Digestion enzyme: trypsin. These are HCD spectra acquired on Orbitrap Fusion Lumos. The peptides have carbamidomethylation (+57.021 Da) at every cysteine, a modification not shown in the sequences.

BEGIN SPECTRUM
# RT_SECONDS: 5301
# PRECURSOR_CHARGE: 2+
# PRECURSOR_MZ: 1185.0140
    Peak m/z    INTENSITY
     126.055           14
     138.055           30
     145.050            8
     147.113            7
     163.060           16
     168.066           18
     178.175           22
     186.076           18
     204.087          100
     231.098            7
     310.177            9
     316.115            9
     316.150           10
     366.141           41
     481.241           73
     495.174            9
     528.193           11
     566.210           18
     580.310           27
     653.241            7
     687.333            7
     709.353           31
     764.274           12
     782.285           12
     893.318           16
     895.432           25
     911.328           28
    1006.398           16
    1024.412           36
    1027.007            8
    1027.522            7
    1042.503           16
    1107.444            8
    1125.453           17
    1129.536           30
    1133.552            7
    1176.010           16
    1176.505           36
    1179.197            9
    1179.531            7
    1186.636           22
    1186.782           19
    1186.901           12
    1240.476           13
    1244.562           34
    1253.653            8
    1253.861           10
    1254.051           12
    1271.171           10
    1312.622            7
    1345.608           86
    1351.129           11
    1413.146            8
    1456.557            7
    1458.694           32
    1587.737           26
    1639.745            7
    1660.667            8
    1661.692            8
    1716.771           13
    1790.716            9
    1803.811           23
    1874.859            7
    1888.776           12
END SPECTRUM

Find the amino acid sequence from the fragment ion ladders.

Taking the precursor at m/z 1185.0140 with its charge of 2+, we get a neutral mass of 2368.013 Da.

From the C-terminus, the y series, with water plus one proton (19.018) as its origin:
y1 147.113: +128.095 = K
y2 310.177: +163.064 = Y
y4 481.241: +171.064 = a gap, perhaps G + N
y5 580.310: +99.069 = V
y6 709.353: +129.043 = E
y7 895.432: +186.079 = W
y8 1042.503: +147.071 = F
y9 1129.536: +87.033 = S
y10 1244.562: +115.026 = D
y11 1345.608: +101.046 = T
y12 1458.694: +113.086 = L/I
y13 1587.737: +129.043 = E
y14 1716.771: +129.034 = E
y15 1803.811: +87.040 = S
y16 1874.859: +71.048 = A
Last y -> MH+ (whole peptide): 494.16 = an open gap

b series from the N-terminal end, starting value H+ (1.007):
b 495.174: +494.167 = an open gap
b 566.210: +71.036 = A
b 653.241: +87.031 = S
b 782.285: +129.044 = E
b 911.328: +129.043 = E
b 1024.412: +113.084 = L/I
b 1125.453: +101.041 = T
b 1240.476: +115.023 = D
b 1660.667: +420.191 = an open gap
b 1888.776: +228.109 = a gap, perhaps D + L/I, or E + V, or M + P

These singly charged ions give only part of the sequence: <gap 494.167>ASEELTDSFWEV<gap 171.064>YK. Mass does not tell L from I, so L stands for either.

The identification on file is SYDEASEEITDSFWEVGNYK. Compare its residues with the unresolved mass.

Gap 494.167 -> SYDE (494.165)
Gap 171.064 -> GN (171.064)
Peptide mass: 2368.002 Da (calculated).

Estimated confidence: 99%
Fragment ions: 147.113 is y1 +K, 310.177 is y2 +Y, 481.241 is y4 +GN, 580.310 is y5 +V, 709.353 is y6 +E, 895.432 is y7 +W, 1042.503 is y8 +F, 1129.536 is y9 +S, 1244.562 is y10 +D, 1345.608 is y11 +T, 1458.694 is y12 +I, 1587.737 is y13 +E, 1716.771 is y14 +E, 1803.811 is y15 +S, 1874.859 is y16 +A, 495.174 is b4, 566.210 is b5 +A, 653.241 is b6 +S, 782.285 is b7 +E, 911.328 is b8 +E, 1024.412 is b9 +I, 1125.453 is b10 +T, 1240.476 is b11 +D, 1660.667 is b14 +SFW, 1888.776 is b16 +EV, 764.274 is b7-H2O, 893.318 is b8-H2O, 1006.398 is b9-H2O, 1107.444 is b10-H2O, 1176.010 is parent-H2O++, 1176.505 is parent-NH3++, 316.115 is internal DEA